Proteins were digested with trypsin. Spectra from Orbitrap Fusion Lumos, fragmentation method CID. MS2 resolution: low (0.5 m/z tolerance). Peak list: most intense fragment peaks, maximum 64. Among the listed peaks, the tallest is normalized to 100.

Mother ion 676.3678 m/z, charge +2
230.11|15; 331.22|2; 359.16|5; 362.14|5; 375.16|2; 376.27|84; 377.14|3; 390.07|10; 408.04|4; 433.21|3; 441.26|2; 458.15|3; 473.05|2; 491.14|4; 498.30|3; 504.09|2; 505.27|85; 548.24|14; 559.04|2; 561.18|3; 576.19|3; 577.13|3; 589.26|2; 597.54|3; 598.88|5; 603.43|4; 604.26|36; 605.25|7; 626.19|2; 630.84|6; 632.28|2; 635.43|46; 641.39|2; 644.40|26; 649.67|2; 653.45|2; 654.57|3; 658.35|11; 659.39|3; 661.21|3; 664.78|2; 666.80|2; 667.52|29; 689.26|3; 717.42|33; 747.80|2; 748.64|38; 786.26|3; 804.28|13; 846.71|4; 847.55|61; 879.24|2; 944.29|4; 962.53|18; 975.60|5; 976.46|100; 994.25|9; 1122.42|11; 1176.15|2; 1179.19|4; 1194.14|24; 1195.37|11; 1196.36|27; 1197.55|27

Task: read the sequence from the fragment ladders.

Precursor m/z 676.3678, charge 2+, neutral mass 1350.721 Da.

y series from the C-terminal end, starting value H2O + H+ (19.018):
y1 376.27: +357.25 = K(+229.16)
y3 548.24: +171.97 = a gap consistent with A + T, or D + G
y4 635.43: +87.19 = S
y5 748.64: +113.21 = L/I
y6 847.55: +98.91 = V
y7 962.53: +114.98 = D
Remaining mass between the last y ion and MH+: 389.20 = C(+57.02) with the terminal +229.16

b series, N-terminal end first, starting from the mass of a proton (1.007):
b1 390.07: +389.06 = C(+57.02) with the terminal +229.16
b2 505.27: +115.20 = D
b3 604.26: +98.99 = V
b4 717.42: +113.16 = L/I
b5 804.28: +86.86 = S
b7 976.46: +172.18 = a gap consistent with A + T, or D + G
Step from the final b ion to the whole peptide (MH+ - H2O): 357.26 = K(+229.16)

That gives (+229.16)-C(+57.02)DVLS<gap 172.18>K(+229.16); these steps do not settle the rest. Read L as L or I.

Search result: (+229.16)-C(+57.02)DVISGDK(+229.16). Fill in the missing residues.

Gap 172.18 -> GD (172.048)
The peptide's calculated mass is 1350.722 Da.

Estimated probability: 99%
Annotated peaks:
- a1, 362.14
- y1, 376.27
- y1 13C, 377.14
- b1, 390.07
- b2, 505.27
- y3, 548.24
- b3, 604.26
- b3 13C, 605.25
- y4, 635.43
- p-H2O 2+, 667.52
- b4, 717.42
- y5, 748.64
- b5, 804.28
- y6, 847.55
- y7, 962.53
- b7, 976.46